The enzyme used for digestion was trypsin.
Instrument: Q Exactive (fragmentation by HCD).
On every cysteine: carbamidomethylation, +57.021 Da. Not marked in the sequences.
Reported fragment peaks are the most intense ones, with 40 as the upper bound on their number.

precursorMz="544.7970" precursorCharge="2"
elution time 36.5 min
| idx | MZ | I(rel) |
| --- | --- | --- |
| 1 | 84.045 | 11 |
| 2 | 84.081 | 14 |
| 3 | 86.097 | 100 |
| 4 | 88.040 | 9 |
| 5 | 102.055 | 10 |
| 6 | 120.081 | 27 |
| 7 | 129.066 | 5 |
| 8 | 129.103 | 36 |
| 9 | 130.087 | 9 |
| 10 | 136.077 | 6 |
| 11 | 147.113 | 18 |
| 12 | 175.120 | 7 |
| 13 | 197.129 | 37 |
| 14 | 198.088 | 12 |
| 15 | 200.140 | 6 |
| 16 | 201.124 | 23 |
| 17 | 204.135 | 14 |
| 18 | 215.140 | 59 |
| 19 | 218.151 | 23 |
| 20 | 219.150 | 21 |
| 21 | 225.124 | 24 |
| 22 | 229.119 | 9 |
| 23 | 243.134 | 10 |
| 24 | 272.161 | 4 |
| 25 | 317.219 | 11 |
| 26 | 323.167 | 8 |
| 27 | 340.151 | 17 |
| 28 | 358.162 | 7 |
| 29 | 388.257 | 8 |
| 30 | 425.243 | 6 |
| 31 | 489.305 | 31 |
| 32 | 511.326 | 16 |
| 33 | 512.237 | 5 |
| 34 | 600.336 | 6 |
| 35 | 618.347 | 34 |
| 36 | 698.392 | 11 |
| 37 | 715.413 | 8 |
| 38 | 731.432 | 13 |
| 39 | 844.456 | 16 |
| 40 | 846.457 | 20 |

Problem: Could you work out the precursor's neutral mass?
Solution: Take the m/z, subtract 1.00728, multiply what remains by 2, and you get 1087.579 Da.

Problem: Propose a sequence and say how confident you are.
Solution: ELDLETAVAK - 99%

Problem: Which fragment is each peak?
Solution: 147.113 [y1] | 218.151 [y2] | 317.219 [y3] | 388.257 [y4] | 489.305 [y5] | 618.347 [y6] | 731.432 [y7] | 846.457 [y8] | 243.134 [b2] | 358.162 [b3] | 129.103 [y1-H2O] | 130.087 [y1-NH3] | 200.140 [y2-H2O] | 201.124 [y2-NH3] | 600.336 [y6-H2O] | 225.124 [b2-H2O] | 340.151 [b3-H2O] | 102.055 [a1] | 215.140 [a2] | 229.119 [internal-LD] | 272.161 [internal-TAV] | 84.045 [imm. E-H2O] | 84.081 [imm. K-NH3] | 86.097 [imm. L/I] | 88.040 [imm. D]

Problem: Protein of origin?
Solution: Alpha-L-fucosidase 2 (FUC95A, Q8L7W8, Arabidopsis thaliana), residues 166 to 175 (shared; other genes: 3).

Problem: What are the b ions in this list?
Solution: b2 and b3.